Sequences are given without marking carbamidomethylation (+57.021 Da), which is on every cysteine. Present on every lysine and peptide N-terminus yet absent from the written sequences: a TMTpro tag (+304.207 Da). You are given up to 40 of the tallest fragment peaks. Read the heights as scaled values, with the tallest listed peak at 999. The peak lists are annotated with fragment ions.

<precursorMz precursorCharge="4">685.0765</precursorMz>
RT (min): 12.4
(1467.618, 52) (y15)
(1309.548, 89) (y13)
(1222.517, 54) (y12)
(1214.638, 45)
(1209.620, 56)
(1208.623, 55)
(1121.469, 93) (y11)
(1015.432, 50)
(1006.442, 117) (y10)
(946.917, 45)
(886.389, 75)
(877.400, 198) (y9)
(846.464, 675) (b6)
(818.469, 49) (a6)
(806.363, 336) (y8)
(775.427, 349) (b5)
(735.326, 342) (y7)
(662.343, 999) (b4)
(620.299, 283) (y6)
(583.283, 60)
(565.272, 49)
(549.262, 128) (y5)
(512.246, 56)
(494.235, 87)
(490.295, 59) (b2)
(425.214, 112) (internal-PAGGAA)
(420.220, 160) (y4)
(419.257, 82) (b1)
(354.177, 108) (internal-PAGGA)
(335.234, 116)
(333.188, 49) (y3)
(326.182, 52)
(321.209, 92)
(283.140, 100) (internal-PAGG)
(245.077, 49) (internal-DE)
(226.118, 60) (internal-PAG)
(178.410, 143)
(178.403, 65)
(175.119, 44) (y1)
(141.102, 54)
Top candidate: NAGDLAPAGGAASASTDEAADAESGTR
Assignment confidence: 99%
Other candidates: none
Theoretical neutral mass: 2736.2759 Da | Matched intensity: 81% | Source protein: CDKN2A-interacting protein (CDKN2AIP, Q9NXV6) | Residues: 42-68 | Taxon: Homo sapiens | Neutral mass: 2736.277 Da

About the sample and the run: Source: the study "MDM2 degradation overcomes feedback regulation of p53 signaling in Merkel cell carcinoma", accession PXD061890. Origin (species): Homo sapiens. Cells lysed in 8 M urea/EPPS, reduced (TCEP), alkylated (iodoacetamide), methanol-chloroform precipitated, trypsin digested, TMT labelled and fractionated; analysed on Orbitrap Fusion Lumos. The peptides come from proteins digested with trypsin. Note that the data were acquired on Orbitrap Fusion Lumos with HCD fragmentation.